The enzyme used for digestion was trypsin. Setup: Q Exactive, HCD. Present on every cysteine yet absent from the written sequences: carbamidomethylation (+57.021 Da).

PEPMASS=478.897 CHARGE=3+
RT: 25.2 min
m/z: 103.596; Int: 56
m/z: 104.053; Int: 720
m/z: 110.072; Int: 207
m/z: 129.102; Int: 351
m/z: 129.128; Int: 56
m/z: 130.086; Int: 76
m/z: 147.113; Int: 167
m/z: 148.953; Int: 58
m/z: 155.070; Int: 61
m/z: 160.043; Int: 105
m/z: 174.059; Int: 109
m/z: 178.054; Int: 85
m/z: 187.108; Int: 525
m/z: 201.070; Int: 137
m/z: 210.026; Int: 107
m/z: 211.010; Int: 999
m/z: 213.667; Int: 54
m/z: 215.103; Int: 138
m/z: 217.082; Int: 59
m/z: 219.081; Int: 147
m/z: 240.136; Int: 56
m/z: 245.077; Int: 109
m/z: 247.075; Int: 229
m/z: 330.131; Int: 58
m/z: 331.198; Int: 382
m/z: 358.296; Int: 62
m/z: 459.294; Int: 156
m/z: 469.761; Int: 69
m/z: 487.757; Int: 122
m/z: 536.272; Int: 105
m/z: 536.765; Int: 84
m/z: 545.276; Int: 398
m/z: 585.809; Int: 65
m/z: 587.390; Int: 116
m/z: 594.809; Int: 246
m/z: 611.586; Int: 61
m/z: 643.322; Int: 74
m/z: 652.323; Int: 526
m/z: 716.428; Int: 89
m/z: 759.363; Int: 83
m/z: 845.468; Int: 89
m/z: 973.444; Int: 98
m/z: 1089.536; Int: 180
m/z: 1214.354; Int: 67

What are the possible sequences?
MDVDEEEKKPSK
Probability: 0.99

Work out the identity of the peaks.
147.113 = y1, 331.198 = y3, 459.294 = y4, 587.390 = y5, 716.428 = y6, 845.468 = y7, 487.757 = y8++, 1089.536 = y9, 545.276 = y9++, 594.809 = y10++, 652.323 = y11++, 247.075 = b2, 129.102 = y1-H2O, 130.086 = y1-NH3, 536.272 = y9-H2O++, 536.765 = y9-NH3++, 585.809 = y10-H2O++, 643.322 = y11-H2O++, 219.081 = a2, 187.108 = internal-DV-CO, 215.103 = internal-DV, 217.082 = internal-DE-CO, 245.077 = internal-DE, 330.131 = internal-DVD, 104.053 = imm M

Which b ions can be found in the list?
b2.